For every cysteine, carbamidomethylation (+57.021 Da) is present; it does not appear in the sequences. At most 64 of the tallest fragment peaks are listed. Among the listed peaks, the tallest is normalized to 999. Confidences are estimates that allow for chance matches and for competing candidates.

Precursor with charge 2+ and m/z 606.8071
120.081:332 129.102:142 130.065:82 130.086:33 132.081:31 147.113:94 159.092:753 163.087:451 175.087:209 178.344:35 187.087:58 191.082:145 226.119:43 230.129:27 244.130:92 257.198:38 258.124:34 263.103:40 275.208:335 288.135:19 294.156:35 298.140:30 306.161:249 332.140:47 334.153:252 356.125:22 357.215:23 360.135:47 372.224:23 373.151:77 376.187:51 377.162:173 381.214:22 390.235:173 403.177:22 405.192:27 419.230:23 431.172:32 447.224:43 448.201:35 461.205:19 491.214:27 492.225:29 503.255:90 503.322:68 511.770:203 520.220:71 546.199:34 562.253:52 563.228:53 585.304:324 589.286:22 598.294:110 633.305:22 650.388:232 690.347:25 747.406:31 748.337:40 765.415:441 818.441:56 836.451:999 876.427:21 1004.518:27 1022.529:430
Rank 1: [+43.0058]-FWADFIDKK
Match probability: 75%
Next best: anything else, 25%
Measured neutral mass: 1211.600 Da
Assignments: 120.081 is imm(F); 129.102 is y1-H2O; 130.086 is y1-NH3; 147.113 is y1; 159.092 is imm(W); 163.087 is a1; 191.082 is b1; 230.129 is internal WA-CO; 244.130 is internal DK; 257.198 is y2-H2O; 258.124 is internal WA; 263.103 is internal DF; 275.208 is y2; 357.215 is internal IDK; 372.224 is y3-H2O; 373.151 is internal WAD; 376.187 is internal DFI; 377.162 is b2; 390.235 is y3; 447.224 is internal ADFI; 448.201 is b3; 491.214 is internal DFID; 503.255 is y8-NH3^2; 503.322 is y4; 511.770 is y8^2; 520.220 is internal WADF; 563.228 is b4; 598.294 is precursor-NH3^2; 650.388 is y5; 747.406 is y6-H2O; 765.415 is y6; 818.441 is y7-H2O; 836.451 is y7; 1004.518 is y8-H2O; 1022.529 is y8

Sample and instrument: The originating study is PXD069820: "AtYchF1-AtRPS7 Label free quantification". The sample derives from Arabidopsis thaliana. The sample: material: whole seedlings; time: 11 days old. The protease here was trypsin. Measured on Orbitrap Fusion Lumos (HCD).